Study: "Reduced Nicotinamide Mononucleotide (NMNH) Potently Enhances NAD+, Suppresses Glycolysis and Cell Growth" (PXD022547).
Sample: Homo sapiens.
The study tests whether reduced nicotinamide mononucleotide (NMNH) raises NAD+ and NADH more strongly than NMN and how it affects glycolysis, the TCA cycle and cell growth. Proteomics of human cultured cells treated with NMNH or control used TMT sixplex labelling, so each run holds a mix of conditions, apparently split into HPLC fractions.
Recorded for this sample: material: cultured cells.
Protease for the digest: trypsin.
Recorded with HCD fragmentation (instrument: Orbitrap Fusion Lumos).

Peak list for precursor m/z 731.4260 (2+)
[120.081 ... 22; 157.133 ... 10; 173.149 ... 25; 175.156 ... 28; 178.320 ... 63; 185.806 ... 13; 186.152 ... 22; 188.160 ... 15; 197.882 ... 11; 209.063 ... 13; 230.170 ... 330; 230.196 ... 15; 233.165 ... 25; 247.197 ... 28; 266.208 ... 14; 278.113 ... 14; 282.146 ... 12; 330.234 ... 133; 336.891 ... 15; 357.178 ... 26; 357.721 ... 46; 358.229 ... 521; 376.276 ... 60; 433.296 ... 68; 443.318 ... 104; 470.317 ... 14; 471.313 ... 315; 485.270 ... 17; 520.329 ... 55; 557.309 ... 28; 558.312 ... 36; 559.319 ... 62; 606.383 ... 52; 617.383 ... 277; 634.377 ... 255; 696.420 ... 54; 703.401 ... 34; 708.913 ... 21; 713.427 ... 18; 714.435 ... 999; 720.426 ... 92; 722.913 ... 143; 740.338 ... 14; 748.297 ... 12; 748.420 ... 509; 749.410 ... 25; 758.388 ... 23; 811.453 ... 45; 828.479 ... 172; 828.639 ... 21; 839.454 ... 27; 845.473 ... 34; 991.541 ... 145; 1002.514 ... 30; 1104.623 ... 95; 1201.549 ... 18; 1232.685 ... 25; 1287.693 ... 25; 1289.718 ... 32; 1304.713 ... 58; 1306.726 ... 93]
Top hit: [TMT6plex]-QIYNPPSGK[TMT6plex] [0.99]
Mods: a TMT 6/10/11-plex tag on the N-terminus and a TMT 6/10/11-plex tag on K9 | Intensity explained: 82% | Backbone bonds with an ion: 8 of 8 | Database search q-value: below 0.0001 | Measured neutral mass: 1460.837 Da | Stretches of unproven order: none
Ion assignments:
230.170  cleaved tag
278.113  int. YN
282.146  int. PPS
330.234  a(1)+
357.721  y(5)++
358.229  b(1)+
376.276  y(1)+
433.296  y(2)+
443.318  a(2)+
471.313  b(2)+
520.329  y(3)+
606.383  a(3)+
617.383  y(4)+
634.377  b(3)+
696.420  y(5)-H2O+
714.435  y(5)+
720.426  a(4)+
722.913  precursor-NH3++
748.420  b(4)+
811.453  y(6)-NH3+
828.479  y(6)+
845.473  b(5)+
991.541  y(7)+
1104.623  y(8)+